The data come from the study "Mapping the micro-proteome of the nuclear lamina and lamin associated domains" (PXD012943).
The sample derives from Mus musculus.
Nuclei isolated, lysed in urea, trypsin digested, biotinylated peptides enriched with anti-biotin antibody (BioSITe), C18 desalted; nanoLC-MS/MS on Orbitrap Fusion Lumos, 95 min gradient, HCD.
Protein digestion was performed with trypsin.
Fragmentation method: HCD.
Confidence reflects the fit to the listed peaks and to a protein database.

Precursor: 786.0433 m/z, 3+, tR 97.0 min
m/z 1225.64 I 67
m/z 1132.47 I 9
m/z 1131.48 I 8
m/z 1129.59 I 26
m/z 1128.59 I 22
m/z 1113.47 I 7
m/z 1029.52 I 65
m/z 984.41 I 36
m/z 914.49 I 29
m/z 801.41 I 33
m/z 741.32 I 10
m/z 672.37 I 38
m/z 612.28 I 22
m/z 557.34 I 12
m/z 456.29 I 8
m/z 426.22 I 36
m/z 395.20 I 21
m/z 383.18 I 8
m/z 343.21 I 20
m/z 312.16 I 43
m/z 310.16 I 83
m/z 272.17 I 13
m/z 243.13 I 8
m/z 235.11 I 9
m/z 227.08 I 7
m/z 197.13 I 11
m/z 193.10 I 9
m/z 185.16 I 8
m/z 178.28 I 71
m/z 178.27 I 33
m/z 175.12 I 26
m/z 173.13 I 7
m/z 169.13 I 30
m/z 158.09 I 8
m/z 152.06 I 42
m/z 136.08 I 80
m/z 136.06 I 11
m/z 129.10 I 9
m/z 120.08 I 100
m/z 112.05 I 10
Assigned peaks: y1 175.12; y2 272.17; y3 343.21; y4 456.29; y5 557.34; y6 672.37; y7 801.41; y8 914.49; y9 1029.52; y10 1128.59; y11 1225.64; b2 426.22; b4 612.28; b5 741.32; b7 984.41; b8 1131.48; y1-NH3 158.09; b8-H2O 1113.47; int. PV-CO 169.13; int. PV 197.13; int. LE 243.13; int. PVD 312.16; Imm-F 120.08; y10 13C 1129.59
Hits:
1) AK[Biotin]GEEQDFPVDLEDTIAPR (0.90)
Mods: biotinylation on K2; Monoisotopic mass: 2355.1053 Da; Precursor mass error: +1.2 ppm; Protein: DNA topoisomerase 2-alpha (Top2a, Q01320); Location: 1487-1505; Order not shown by the fragments: A1-K2, G3-E4, Q6-D7